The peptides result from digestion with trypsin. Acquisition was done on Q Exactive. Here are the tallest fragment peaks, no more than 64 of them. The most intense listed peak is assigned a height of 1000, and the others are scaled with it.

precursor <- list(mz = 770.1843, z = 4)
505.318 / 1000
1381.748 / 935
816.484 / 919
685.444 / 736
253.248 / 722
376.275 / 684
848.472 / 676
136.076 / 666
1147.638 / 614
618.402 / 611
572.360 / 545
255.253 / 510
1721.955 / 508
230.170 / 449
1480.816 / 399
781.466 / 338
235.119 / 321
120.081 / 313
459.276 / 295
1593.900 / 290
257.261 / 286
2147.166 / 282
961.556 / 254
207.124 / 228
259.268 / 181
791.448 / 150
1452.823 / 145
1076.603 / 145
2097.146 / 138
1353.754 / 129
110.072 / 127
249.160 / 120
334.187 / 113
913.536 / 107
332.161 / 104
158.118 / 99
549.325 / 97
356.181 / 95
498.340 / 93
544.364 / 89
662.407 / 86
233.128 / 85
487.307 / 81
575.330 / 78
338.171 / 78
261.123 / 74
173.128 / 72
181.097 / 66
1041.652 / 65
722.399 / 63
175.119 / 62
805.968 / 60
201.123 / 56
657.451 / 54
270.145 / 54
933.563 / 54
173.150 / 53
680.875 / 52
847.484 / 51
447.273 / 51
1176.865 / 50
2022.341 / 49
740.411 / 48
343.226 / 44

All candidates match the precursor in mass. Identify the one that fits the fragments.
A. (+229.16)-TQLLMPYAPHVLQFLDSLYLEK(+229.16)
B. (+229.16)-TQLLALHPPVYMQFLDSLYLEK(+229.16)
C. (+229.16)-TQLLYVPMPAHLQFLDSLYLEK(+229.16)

A. Counting the matched b and y ions gives 17 for A, 10 for B and 11 for C.

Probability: 0.99
Assignments:
376.275	y1
505.318	y2
618.402	y3
781.466	y4
722.399	y16+++
459.276	b2
572.360	b3
685.444	b4
816.484	b5
913.536	b6
1076.603	b7
1147.638	b8
1381.748	b10
1480.816	b11
1593.900	b12
1721.955	b13
2097.146	b16
487.307	y2-H2O
2147.166	y16-H2O
544.364	a3
657.451	a4
1353.754	a10
1452.823	a11
173.128	int SL-CO
201.123	int SL
207.124	int PH-CO
233.128	int PY-CO
235.119	int PH
261.123	int PY
332.161	int PYA
334.187	int PHV
447.273	int PHVL
575.330	int PHVLQ
110.072	imm H
120.081	imm F
136.076	imm Y
230.170	whole tag